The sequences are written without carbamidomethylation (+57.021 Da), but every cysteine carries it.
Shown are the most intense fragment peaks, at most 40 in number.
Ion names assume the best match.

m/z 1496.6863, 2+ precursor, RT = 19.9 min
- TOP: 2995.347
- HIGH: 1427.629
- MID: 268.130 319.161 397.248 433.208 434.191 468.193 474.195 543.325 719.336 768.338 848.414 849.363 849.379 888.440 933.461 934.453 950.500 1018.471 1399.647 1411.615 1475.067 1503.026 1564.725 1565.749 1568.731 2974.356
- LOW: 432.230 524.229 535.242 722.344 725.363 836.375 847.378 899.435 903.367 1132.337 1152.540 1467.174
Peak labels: no assignments
Sequences that fit: no confident match
Neutral mass: 2991.358 Da

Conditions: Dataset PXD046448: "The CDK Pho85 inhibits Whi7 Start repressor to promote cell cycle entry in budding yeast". Species sampled: Saccharomyces cerevisiae. Conditions of this sample: genotype: wild type. Peptides were generated by digestion with trypsin.